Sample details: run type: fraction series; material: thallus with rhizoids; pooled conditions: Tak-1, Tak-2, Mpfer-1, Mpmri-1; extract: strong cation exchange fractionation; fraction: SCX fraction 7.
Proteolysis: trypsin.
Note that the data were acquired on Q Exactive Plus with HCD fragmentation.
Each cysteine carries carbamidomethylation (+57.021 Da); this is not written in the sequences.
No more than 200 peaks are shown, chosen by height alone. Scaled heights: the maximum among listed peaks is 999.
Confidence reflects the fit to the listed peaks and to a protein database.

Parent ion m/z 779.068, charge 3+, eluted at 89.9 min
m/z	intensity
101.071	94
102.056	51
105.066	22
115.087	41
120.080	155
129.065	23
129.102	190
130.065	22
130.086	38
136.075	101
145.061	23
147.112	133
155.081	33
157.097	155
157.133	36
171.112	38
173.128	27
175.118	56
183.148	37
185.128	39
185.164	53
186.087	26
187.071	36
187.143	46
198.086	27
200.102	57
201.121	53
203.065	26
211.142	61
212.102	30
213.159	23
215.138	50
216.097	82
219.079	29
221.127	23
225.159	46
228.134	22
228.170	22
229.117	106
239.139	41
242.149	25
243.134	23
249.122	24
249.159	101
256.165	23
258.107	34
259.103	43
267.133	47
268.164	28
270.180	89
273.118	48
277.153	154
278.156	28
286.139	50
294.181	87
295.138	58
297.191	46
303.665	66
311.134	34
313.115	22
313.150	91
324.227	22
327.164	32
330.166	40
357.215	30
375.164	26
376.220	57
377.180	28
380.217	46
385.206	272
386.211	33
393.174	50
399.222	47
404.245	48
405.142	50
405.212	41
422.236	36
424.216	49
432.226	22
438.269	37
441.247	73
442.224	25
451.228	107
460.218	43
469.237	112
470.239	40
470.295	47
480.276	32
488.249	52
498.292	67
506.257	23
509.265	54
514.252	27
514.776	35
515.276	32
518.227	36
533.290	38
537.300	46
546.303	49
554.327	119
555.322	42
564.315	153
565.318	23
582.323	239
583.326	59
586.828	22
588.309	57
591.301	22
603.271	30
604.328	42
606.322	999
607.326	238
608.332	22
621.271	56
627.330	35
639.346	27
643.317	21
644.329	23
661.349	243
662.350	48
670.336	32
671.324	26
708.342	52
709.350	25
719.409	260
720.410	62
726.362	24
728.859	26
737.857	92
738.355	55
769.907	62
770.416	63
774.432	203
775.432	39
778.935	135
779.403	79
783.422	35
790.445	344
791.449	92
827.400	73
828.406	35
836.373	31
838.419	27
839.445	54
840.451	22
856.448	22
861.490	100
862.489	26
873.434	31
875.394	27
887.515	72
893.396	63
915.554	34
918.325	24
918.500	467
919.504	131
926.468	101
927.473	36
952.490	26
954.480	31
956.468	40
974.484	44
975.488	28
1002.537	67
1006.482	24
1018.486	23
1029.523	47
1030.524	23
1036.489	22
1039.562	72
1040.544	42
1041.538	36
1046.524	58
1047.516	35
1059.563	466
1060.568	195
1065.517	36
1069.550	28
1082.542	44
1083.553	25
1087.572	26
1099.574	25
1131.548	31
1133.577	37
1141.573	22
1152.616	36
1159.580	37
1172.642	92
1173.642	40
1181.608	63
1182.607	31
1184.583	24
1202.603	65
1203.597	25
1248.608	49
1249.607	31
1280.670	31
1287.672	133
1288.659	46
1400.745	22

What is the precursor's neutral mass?
Evaluating 3 × (m/z − 1.00728) gives 2334.182 Da.

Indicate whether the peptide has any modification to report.
No, there is none to report.

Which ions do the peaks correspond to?
y_1 +K = 147.112 | y_2 +F = 294.181 | y_3 +Q = 422.236 | y_4 +S = 509.265 | y_5 +P = 606.322 | y_5++ = 303.665 | y_6 +L = 719.409 | y_7 +A = 790.445 | y_8 +A = 861.490 | y_9 +G = 918.500 | y_11 +SQ = 1133.577 | y_12 +D = 1248.608 | b_2 +GS = 145.061 | b_4 +GG = 259.103 | b_6 +PL = 469.237 | b_7 +L = 582.323 | b_8 +G = 639.346 | b_9 +S = 726.362 | b_10 +F = 873.434 | b_11 +T = 974.484 | b_12 +L = 1087.572 | b_13 +D = 1202.603 | y_1-H2O = 129.102 | y_1-NH3 = 130.086 | y_2-NH3 = 277.153 | y_3-NH3 = 405.212 | y_5-H2O = 588.309 | y_10-NH3 = 1029.523 | y_10-H2O++ = 514.776 | b_6-H2O = 451.228 | b_7-H2O = 564.315 | b_11-H2O = 956.468 | b_12-H2O = 1069.550 | b_13-H2O = 1184.583 | a_7 = 554.327 | internal GA = 129.065 | internal GP = 155.081 | internal AL-CO = 157.133 | internal LG = 171.112 | internal PL-CO = 183.148 | internal AL = 185.128 | internal QG = 186.087 | internal TL-CO = 187.143 | internal SQ-H2O = 198.086 | internal GAA = 200.102 | internal LD-CO = 201.121 | internal DS = 203.065 | internal PL = 211.142 | internal GGP = 212.102 | internal TL = 215.138 | internal SQ = 216.097 | internal FT-CO = 221.127 | internal LD = 229.117 | internal FT = 249.122 | internal AAL = 256.165 | internal GPL = 268.164 | internal SQG = 273.118 | internal PSQ-H2O = 295.138 | internal PSQ = 313.150 | internal PLL = 324.227 | internal TLD = 330.166 | internal GSFT = 393.174 | internal PSQF = 460.218 | Imm-Q = 101.071 | Imm-F = 120.080 | y_2-NH3 isotope = 278.156 | b_6 isotope = 470.239 | y_10-H2O++ isotope = 515.276 | b_7-H2O isotope = 565.318 | b_7 isotope = 583.326 | y_5 isotope = 607.326 | y_5 2nd isotope = 608.332 | y_6 isotope = 720.410 | y_7 isotope = 791.449 | y_8 isotope = 862.489 | y_9 isotope = 919.504 | b_11 isotope = 975.488 | y_10-NH3 isotope = 1030.524 | b_13 isotope = 1203.597 | y_12 isotope = 1249.607

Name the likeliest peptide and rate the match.
GSGGPLLGSFTLDSQGAALPSQFK
Confidence in the match: near certain, 99%
Further peaks fit a co-eluting peptide: GVLDIGDIIGAEGTVK [z=2] - b_2 = 157.097 | b_3 = 270.180 | b_4 = 385.206 | b_5 = 498.292 | y_5 = 533.290 | y_6 = 604.328 | y_7 = 661.349 | b_7 = 670.336 | y_8 = 774.432 | b_8 = 783.422 | y_9 = 887.515 | y_10 = 1002.537 | y_11 = 1059.563 | y_12 = 1172.642 | y_13 = 1287.672